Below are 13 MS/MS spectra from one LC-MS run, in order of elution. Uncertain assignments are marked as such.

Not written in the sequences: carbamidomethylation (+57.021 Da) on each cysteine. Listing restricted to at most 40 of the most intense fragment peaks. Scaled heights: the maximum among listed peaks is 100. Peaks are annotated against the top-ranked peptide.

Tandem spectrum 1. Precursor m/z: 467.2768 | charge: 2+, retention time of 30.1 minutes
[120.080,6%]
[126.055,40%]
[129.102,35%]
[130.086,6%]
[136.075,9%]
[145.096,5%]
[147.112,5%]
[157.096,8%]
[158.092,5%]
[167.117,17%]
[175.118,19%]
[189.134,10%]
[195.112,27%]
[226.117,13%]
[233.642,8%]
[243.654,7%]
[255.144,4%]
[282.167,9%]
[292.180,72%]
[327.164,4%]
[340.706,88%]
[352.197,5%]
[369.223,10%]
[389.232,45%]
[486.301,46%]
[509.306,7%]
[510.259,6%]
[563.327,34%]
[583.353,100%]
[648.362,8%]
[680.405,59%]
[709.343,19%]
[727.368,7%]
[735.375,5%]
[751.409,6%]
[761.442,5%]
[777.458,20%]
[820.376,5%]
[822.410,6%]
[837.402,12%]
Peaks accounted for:
a2: 129.10
b2: 157.10
PP-CO internal: 167.12
y1: 189.13
PP internal: 195.11
y4++: 243.65
y5++: 292.18
y6++: 340.71
y7++: 389.23
y4: 486.30
y5: 583.35
y6: 680.41
y7: 777.46
Suggested sequence: GVPPPPTVR(me), probability 35% / another sequence or form, probability 65%

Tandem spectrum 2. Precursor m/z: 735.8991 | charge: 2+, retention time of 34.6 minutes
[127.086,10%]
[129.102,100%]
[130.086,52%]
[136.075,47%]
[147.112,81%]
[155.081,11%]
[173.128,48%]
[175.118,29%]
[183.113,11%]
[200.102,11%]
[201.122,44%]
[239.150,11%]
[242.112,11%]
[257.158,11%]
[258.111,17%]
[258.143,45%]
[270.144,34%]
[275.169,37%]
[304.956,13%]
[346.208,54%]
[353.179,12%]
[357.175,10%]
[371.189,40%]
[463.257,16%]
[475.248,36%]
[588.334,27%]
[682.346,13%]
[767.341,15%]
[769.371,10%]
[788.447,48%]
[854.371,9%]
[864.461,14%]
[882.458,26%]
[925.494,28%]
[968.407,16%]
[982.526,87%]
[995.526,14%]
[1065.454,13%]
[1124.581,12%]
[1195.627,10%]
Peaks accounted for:
y1-H2O: 129.10
y1-NH3: 130.09
y1: 147.11
a2: 173.13
b2-H2O: 183.11
AQ internal: 200.10
b2: 201.12
y2-H2O: 257.16
y2-NH3: 258.14
b3-H2O: 270.14
y2: 275.17
y3: 346.21
b4-H2O: 371.19
y8++: 463.26
y4: 475.25
y5: 588.33
b7: 682.35
b8: 769.37
y7: 788.45
b9-H2O: 864.46
b9: 882.46
y8: 925.49
y9: 982.53
b11: 1124.58
b12: 1195.63
Suggested sequence: LSSTVGHSLIEAQK selected as M+1, probability 99%
Formula: C63H108N18O22; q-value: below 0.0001; Taxon: Mus musculus; Residues whose order the peaks leave open: L1-S2, S3-V5

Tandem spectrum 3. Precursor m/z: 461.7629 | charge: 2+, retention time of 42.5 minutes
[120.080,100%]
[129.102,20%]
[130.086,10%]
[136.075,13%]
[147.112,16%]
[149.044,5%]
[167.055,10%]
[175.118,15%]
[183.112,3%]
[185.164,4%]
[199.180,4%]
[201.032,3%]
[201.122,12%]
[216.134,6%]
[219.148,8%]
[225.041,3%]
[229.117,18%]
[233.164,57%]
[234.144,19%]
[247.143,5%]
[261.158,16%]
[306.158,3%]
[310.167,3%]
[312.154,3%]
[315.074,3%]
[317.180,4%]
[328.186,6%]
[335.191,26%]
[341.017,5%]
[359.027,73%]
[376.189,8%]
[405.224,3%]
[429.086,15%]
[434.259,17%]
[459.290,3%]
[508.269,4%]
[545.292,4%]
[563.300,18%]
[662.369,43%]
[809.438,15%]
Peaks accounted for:
imm(F): 120.08
y1-H2O: 129.10
y1-NH3: 130.09
y1: 147.11
VT-H2O internal: 183.11
VT internal: 201.12
y2-H2O: 216.13
FV-CO internal: 219.15
VE internal: 229.12
a2: 233.16
y2: 234.14
FV internal: 247.14
b2: 261.16
y3-H2O: 317.18
VEV internal: 328.19
y3: 335.19
y7++: 405.22
y4: 434.26
y5-H2O: 545.29
y5: 563.30
y6: 662.37
y7: 809.44
Suggested sequence: LFVEVTSK, probability 99%
Formula: C43H71N9O13; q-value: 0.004; Taxon: Mus musculus; Residues whose order the peaks leave open: none

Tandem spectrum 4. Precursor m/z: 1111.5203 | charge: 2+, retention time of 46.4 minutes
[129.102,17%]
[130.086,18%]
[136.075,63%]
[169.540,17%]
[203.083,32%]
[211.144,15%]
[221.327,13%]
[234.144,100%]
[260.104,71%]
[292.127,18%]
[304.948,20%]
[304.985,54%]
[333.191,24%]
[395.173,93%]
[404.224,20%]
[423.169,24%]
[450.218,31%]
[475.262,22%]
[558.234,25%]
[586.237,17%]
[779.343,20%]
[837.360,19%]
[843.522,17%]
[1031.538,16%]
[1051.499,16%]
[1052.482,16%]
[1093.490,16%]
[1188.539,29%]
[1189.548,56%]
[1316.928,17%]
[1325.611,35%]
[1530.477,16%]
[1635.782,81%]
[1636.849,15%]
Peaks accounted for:
y1-H2O: 129.10
y1-NH3: 130.09
imm(Y): 136.08
b2: 203.08
PL internal: 211.14
y2: 234.14
b3: 260.10
AGY internal: 292.13
a4: 395.17
b4: 423.17
y4: 450.22
a5: 558.23
b5: 586.24
y8: 837.36
y10: 1051.50
y11: 1188.54
y11 13C: 1189.55
y12: 1325.61
Suggested sequence: MAGYYPLVHHTLGSQDTDSK selected as M+2, probability 99%
Formula: C97H146N26O32S; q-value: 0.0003; Taxon: Mus musculus; Residues whose order the peaks leave open: M1-A2, P6-V8, T11-L12, G13-D16, T17-D18, S19-K20

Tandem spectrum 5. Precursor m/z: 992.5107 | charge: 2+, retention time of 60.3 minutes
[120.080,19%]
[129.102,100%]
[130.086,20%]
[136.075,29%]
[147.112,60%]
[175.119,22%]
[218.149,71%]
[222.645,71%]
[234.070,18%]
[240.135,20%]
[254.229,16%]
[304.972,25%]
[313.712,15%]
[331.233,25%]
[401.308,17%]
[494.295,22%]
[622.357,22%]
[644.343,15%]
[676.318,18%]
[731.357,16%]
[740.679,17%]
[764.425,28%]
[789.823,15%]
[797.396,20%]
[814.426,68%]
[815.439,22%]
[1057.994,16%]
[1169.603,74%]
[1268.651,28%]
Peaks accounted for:
y1-H2O: 129.10
y1-NH3: 130.09
imm(Y): 136.08
y1: 147.11
y2: 218.15
b2-H2O: 240.14
y3: 331.23
y4: 494.30
y5: 622.36
y7: 764.43
b7-NH3: 797.40
b7: 814.43
y10: 1169.60
y11: 1268.65
Suggested sequence: KEENTLVQNYAAQYIAK selected as M+1, probability 99%
Formula: C88H139N23O29; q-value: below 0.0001; Taxon: Mus musculus; Residues whose order the peaks leave open: K1-L6, Q8-Y10

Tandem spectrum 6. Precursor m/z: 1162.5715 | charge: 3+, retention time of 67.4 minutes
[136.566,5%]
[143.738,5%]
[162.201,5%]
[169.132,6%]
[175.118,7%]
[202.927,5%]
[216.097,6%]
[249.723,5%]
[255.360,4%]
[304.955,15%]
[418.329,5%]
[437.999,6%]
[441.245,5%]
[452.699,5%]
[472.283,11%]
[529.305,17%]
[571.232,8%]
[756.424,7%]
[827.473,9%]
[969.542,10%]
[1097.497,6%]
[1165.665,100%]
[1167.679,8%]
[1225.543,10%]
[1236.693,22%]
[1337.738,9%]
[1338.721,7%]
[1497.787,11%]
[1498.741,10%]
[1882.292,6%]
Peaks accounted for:
y1: 175.12
SQ internal: 216.10
y9-NH3++: 441.25
y4: 472.28
y5: 529.31
PETQD internal: 571.23
y7: 756.42
y8: 827.47
y10: 969.54
b10: 1097.50
y12: 1165.67
b11: 1225.54
y13: 1236.69
y14: 1337.74
y15: 1497.79
Suggested sequence: TPQPETQDSLQTSSQSSALCTAPVAAANLGPSLR selected as M+2, probability 90%
Formula: C144H239N43O55S; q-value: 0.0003; Taxon: Mus musculus; Residues whose order the peaks leave open: T1-L10, T12-L19, P23-V24, N28-L29, P31-L33

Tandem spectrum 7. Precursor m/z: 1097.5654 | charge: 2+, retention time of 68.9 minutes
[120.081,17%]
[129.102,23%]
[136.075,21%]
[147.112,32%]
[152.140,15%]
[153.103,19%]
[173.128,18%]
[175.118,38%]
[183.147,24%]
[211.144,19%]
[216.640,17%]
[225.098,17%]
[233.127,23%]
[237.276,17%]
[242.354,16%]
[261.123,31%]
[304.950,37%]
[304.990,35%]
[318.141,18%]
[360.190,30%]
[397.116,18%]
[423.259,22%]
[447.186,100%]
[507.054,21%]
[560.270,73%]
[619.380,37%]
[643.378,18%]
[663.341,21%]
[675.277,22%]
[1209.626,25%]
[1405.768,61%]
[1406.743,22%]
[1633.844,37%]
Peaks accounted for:
imm(F): 120.08
y1-H2O: 129.10
imm(Y): 136.08
y1: 147.11
a2: 183.15
b2: 211.14
PVY internal: 360.19
y3: 423.26
PYGE internal: 447.19
b5: 560.27
y5: 619.38
PYGEPM internal: 675.28
y12: 1405.77
Suggested sequence: IPYGEPMPVGFEEKPVYIK selected as M+1, probability 90%
Formula: C105H157N21O28S; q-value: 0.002; Taxon: Mus musculus; Residues whose order the peaks leave open: I1-P2, Y3-E5, P6-M7, P8-K14, P15-V16, Y17-I18

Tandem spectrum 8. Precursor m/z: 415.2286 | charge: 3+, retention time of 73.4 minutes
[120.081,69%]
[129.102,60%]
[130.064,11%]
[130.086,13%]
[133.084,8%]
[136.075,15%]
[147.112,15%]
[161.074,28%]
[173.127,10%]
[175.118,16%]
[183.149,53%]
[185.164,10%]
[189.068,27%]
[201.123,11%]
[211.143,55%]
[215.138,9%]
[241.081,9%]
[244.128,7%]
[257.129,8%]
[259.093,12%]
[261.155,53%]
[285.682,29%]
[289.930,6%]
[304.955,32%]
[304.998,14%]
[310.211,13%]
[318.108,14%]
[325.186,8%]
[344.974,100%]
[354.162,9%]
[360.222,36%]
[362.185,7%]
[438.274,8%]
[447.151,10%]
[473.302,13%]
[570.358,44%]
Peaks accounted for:
y1-H2O: 129.10
y1-NH3: 130.09
y1: 147.11
a2: 161.07
b2: 189.07
y2-NH3: 244.13
y2: 261.16
y5++: 285.68
PLV internal: 310.21
b3: 318.11
y3: 360.22
b4: 447.15
y4: 473.30
y5: 570.36
Suggested sequence: GMEELIPLVNK selected as M+1, probability 99%
Formula: C55H95N13O17S; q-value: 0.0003; Taxon: Mus musculus; Residues whose order the peaks leave open: G1-M2

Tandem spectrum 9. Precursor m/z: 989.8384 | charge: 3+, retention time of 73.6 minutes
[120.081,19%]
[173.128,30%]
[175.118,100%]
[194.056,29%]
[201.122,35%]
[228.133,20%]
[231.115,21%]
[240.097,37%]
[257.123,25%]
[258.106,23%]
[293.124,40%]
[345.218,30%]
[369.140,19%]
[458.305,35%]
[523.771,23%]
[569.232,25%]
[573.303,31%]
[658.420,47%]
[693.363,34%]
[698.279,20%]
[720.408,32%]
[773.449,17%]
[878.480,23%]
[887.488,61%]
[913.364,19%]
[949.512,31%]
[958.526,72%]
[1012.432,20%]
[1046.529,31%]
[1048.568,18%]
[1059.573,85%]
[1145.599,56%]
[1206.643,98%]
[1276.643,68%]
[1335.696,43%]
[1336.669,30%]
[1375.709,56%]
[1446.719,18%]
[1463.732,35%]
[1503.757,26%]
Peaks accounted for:
imm(F): 120.08
a2: 173.13
y1: 175.12
b2: 201.12
QV internal: 228.13
VM internal: 231.12
QE-H2O internal: 240.10
QQ internal: 257.12
QE internal: 258.11
y3: 345.22
y4: 458.31
b10++: 523.77
b11++: 573.30
y6: 658.42
b7: 693.36
y7: 773.45
y8: 887.49
y9: 958.53
b10: 1046.53
y10: 1059.57
b11: 1145.60
y11: 1206.64
b12: 1276.64
y12: 1335.70
b13: 1375.71
y13-NH3: 1446.72
y13: 1463.73
b14: 1503.76
Suggested sequence: SLVANAHPQQVMVQQEFTANDSILAVR selected as M+1, probability 99%
Formula: C128H208N38O41S; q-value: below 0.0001; Taxon: Mus musculus; Residues whose order the peaks leave open: S1-L2, V3-H7, P8-Q10, S22-I23, A25-V26

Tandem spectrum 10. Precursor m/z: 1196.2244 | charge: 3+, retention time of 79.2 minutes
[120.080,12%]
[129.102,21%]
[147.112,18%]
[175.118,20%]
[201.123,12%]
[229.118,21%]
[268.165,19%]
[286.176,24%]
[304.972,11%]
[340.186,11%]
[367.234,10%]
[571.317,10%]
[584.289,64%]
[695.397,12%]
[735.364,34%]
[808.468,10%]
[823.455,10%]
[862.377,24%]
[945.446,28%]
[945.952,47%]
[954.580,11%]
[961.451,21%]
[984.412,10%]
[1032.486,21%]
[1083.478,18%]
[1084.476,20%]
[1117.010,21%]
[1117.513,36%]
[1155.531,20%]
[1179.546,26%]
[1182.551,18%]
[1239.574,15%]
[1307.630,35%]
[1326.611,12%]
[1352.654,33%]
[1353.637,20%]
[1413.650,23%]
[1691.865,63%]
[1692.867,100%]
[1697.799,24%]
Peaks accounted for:
imm(F): 120.08
y1: 175.12
a2: 201.12
b2: 229.12
GIP internal: 268.17
VGIP internal: 367.23
y6: 584.29
y8: 862.38
y9: 961.45
b9: 984.41
y10: 1032.49
b10: 1083.48
b10 13C: 1084.48
y20++: 1117.01
y20++ 13C: 1117.51
y11: 1179.55
b11: 1182.55
b12: 1239.57
y12: 1326.61
b13: 1352.65
b25-NH3++: 1353.64
y13: 1413.65
Suggested sequence: VEMEDAHTAVVGIPHGLDNWSFFAVYDGHAGSR selected as M+2, probability 90%
Formula: C160H230N44O49S; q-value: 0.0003; Taxon: Mus musculus; Residues whose order the peaks leave open: V1-E2, M3-A9, P14-W20, Y26-D27, G28-S32

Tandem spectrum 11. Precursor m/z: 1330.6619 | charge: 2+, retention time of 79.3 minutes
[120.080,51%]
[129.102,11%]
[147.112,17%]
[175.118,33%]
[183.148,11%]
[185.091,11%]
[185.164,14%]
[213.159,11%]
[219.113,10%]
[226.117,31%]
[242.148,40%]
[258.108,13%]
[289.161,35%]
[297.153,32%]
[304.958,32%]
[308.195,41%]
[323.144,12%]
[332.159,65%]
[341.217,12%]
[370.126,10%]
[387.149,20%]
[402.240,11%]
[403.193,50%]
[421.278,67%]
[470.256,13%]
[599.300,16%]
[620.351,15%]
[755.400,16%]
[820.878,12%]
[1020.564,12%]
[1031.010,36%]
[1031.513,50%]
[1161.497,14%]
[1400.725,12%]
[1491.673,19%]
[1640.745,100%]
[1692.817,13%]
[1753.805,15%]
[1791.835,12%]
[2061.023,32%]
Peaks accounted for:
imm(F): 120.08
y1-H2O: 129.10
y1: 147.11
a2: 185.16
b2: 213.16
PPL internal: 308.20
b3: 341.22
QEE internal: 387.15
PPLL internal: 421.28
b4: 470.26
b5: 599.30
y6: 755.40
y15++: 820.88
y19++: 1031.01
y19++ 13C: 1031.51
y15: 1640.75
y19: 2061.02
Suggested sequence: VLQEEPPLLPGHMGFSGDFQSFVK selected as M+1, probability 90%
Formula: C123H183N29O35S; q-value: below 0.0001; Taxon: Mus musculus; Residues whose order the peaks leave open: V1-L2, P6-L9, P10-D18, F19-V23

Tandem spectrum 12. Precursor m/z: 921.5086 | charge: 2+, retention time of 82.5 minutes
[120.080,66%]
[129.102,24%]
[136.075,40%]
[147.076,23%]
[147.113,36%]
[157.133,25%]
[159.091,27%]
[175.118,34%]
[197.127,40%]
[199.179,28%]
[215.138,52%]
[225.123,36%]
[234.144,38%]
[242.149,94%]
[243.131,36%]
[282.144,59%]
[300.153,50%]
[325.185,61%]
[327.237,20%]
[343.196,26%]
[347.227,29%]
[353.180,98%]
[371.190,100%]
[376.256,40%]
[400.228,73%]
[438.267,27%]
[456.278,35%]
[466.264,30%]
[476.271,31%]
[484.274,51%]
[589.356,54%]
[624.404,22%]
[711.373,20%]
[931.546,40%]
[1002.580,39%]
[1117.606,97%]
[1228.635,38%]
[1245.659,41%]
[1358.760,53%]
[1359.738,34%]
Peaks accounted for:
y1-H2O: 129.10
y1: 147.11
a2: 215.14
b2-H2O: 225.12
y2: 234.14
LQ internal: 242.15
b2: 243.13
b3-H2O: 282.14
b3: 300.15
a4: 343.20
y3: 347.23
b4-H2O: 353.18
b4: 371.19
a5: 456.28
b5-H2O: 466.26
y4: 476.27
b5: 484.27
y5: 589.36
y9: 931.55
y10: 1002.58
y11: 1117.61
y12-NH3: 1228.64
y12: 1245.66
y13: 1358.76
Suggested sequence: EIGAILQN(deam)AGTAILELSK, probability 99%
Formula: C81H140N20O28; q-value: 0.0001; Taxon: Mus musculus; Residues whose order the peaks leave open: E1-I2, G10-I13

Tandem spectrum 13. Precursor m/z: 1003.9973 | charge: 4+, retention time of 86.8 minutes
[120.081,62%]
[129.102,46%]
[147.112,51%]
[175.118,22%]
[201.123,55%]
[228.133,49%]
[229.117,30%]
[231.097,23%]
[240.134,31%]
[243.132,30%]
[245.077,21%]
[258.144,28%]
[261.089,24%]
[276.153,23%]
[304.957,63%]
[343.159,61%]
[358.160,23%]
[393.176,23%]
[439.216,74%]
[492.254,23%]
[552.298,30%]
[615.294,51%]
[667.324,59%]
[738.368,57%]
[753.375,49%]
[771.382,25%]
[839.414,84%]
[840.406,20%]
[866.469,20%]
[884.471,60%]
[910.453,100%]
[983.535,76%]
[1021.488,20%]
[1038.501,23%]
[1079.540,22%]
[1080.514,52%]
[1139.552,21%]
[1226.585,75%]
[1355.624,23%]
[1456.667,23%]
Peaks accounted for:
y1-H2O: 129.10
y1: 147.11
IS internal: 201.12
b2: 228.13
DI internal: 229.12
TE internal: 231.10
LE internal: 243.13
ED internal: 245.08
y2-H2O: 258.14
EM internal: 261.09
y2: 276.15
b3: 343.16
LED internal: 358.16
y3: 439.22
y4: 552.30
y5: 667.32
y6: 738.37
b7-H2O: 753.38
b7: 771.38
y7: 839.41
b8: 884.47
y8: 910.45
b9: 983.54
y9-NH3: 1021.49
y9: 1038.50
y10: 1139.55
y11: 1226.59
y12: 1355.62
y13: 1456.67
Suggested sequence: VQDIDISLVLGSLEDIIEMELTETESTQATADIYEK selected as M+1, probability 99%
Formula: C173H283N39O67S; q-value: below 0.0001; Taxon: Mus musculus; Residues whose order the peaks leave open: V1-Q2, I4-S7, L10-E23

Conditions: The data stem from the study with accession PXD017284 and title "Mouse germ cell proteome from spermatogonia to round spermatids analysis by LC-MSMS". The sample is from Mus musculus. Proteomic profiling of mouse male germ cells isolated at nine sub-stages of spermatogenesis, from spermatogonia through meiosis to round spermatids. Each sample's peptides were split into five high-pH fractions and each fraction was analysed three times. Experimental condition: material: male germ cells; fraction: fraction 3. Proteins were subjected to digestion with trypsin. Note that the data were acquired on Q Exactive HF with HCD fragmentation.